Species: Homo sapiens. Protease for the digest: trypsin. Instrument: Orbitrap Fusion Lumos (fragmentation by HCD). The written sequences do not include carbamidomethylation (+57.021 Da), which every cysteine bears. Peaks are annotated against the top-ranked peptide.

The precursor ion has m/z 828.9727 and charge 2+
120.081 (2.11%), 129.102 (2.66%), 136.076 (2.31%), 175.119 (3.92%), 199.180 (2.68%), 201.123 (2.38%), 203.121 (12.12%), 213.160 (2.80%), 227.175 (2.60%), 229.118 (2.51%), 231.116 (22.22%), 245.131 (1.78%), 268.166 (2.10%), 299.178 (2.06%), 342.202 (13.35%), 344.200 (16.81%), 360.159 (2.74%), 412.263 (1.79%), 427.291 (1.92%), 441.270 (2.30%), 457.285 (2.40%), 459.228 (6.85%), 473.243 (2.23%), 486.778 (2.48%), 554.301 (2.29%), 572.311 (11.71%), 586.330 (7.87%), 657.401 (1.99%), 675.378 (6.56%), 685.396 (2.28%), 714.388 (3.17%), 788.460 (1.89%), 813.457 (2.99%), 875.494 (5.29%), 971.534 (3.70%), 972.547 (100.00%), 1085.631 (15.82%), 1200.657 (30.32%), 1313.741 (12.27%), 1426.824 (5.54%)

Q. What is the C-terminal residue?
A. It is arginine (R).

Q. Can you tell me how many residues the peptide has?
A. 15 residues.

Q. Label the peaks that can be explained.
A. y1 175.119; y6 675.378; y7 788.460; y8 875.494; y9 972.547; y9(2+) 486.778; y10 1085.631; y11 1200.657; y12 1313.741; y13 1426.824; b2 231.116; b3 344.200; b4 457.285; b5 572.311; b6 685.396; b5-H2O 554.301; a2 203.121; a6 657.401; LL-CO internal 199.180; SI internal 201.123; VL internal 213.160; LL internal 227.175; LD internal 229.118; LLD internal 342.202; VLLD internal 441.270

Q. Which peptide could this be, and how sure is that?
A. MVLLDLPSISSQVVR
Confidence in the match: 0.99
Other contenders: nothing close

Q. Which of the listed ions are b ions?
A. b2, b3, b4, b5 and b6.

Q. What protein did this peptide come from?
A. Vacuolar protein sorting-associated protein 53 homolog (VPS53, Q5VIR6), residues 705 to 719.

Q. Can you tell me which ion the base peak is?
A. Ion y9 is the peak at m/z 972.547: the last 9 residues (PSISSQVVR), charge 1+.

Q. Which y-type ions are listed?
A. y1, y6, y7, y8, y9, y10, y11, y12 and y13.